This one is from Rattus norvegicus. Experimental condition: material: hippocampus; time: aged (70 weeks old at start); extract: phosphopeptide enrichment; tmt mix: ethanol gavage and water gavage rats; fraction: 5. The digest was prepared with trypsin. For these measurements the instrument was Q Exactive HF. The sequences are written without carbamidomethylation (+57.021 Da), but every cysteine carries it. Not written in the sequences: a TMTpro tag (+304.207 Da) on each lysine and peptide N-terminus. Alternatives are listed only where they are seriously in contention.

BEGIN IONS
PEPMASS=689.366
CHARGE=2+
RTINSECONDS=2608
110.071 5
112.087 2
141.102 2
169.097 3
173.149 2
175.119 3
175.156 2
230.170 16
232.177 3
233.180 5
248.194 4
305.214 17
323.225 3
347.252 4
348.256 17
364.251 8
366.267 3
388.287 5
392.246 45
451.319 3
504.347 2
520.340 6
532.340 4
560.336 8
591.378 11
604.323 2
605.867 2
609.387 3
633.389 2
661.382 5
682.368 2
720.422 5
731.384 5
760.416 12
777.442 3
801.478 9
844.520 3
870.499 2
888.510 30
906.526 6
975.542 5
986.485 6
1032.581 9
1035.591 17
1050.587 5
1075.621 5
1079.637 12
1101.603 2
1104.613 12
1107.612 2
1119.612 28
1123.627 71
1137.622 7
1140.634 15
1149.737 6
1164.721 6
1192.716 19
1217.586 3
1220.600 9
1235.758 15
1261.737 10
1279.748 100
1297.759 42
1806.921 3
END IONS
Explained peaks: 451.319 is y(1) +K, 986.485 is y(6), 392.246 is b(1) +S, 560.336 is b(3) +PA, 760.416 is b(5) +EA, 520.340 is y(2)-H3PO4, 591.378 is y(3)-H3PO4, 720.422 is y(4)-H3PO4, 888.510 is y(6)-H3PO4, 364.251 is a(1), 532.340 is a(3), 305.214 is whole tag
Proposed peptide: SPAEAS[+79.9663]K 0.99
Mods: phosphorylation on S6
Chemical formula: C44[13C]14H99N10[15N]4O21P
Monoisotopic mass: 1376.7198 Da
Share of listed intensity explained: 23%
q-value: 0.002
Species: Rattus norvegicus
Order not shown by the fragments: P2-A3, E4-A5